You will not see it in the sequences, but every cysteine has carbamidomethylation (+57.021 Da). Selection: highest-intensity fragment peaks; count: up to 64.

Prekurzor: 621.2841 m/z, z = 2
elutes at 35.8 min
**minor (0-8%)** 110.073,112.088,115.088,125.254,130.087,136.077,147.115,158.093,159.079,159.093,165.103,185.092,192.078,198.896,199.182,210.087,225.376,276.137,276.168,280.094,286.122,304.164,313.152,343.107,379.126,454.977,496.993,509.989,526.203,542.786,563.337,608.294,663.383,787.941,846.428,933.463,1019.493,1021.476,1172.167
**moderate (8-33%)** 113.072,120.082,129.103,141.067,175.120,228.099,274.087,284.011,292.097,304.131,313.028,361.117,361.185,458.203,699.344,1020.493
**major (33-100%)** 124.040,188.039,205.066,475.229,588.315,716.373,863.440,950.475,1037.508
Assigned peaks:
- y1 +R, 175.120
- y2 +E, 304.164
- y3 +G, 361.185
- y4 +N, 475.229
- y5 +L, 588.315
- y6 +Q, 716.373
- y7 +F, 863.440
- y8 +S, 950.475
- y9 +S, 1037.508
- b2 +GM[Oxidation], 205.066
- b3 +S, 292.097
- b4 +S, 379.126
- b5 +F, 526.203
- y1-NH3, 158.093
- y4-NH3, 458.203
- y6-NH3, 699.344
- y9-H2O, 1019.493
- b2-CH4SO, 141.067
- b3-CH4SO, 228.099
- b3-H2O, 274.087
- b4-H2O, 361.117
- internal FQ, 276.137
- Imm-R-NH3, 112.088
- Imm-F, 120.082
Best match: GM[Oxidation]SSFQLNGER (high)
Modified residues: oxidation on M2; Calculated monoisotopic mass: 1240.5506 Da; Explained intensity: 65%; From protein: Mitogen-activated protein kinase kinase kinase kinase 3 (MAP4K3, Q8IVH8); Organism: Homo sapiens; Measured neutral mass: 1240.554 Da; Order taken from the database: G1-M2

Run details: Sample species: Homo sapiens. Fragmentation technique: HCD.